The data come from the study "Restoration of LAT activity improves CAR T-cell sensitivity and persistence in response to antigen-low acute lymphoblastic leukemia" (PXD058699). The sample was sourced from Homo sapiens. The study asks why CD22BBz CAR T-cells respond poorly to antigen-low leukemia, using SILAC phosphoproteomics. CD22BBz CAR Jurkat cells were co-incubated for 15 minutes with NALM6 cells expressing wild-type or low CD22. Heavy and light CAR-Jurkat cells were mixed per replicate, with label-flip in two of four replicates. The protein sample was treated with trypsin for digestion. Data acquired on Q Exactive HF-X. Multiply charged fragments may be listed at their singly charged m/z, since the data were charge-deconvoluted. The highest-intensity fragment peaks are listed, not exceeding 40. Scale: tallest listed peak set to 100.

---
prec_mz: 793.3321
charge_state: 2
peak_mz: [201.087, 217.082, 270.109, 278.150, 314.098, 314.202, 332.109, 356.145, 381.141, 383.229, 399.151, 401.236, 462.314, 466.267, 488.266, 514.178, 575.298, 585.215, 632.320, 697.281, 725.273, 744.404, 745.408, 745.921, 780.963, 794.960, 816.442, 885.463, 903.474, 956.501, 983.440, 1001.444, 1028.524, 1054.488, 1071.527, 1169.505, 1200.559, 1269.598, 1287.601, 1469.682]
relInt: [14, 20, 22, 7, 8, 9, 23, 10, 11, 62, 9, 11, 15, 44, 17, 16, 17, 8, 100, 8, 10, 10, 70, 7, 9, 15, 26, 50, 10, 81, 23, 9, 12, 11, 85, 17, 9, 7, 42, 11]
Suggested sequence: EASEDAS(+79.97)ALGSSSYK(+4.03)
Assignment confidence: 99%
Modifications: phosphorylation on S7 and a SILAC label on K15 | Molecular formula: C61H93[2H]4N16O31P | Theoretical neutral mass: 1584.6494 Da | Intensity explained: 71% | Cleavages seen: 10 of 14 | Protein's organism: Homo sapiens | Residues the ladder does not order: E1-A2, S3-E4, D5-A6, Y14-K15
Ions assigned: 201.087 [b(2)]; 217.082 [int. SE]; 270.109 [b(3)-18]; 314.098 [int. SED-18]; 314.202 [y(2)]; 332.109 [int. SED]; 399.151 [b(4)-18]; 401.236 [y(3)]; 488.266 [y(4)]; 514.178 [b(5)-18]; 575.298 [y(5)]; 585.215 [b(6)-18]; 632.320 [y(6)]; 745.408 [y(7)]; 816.442 [y(8)]; 885.463 [y(9)-98]; 956.501 [y(10)-98]; 983.440 [y(9)]; 1071.527 [y(11)-98]; 1169.505 [y(11)]; 1287.601 [y(13)-98]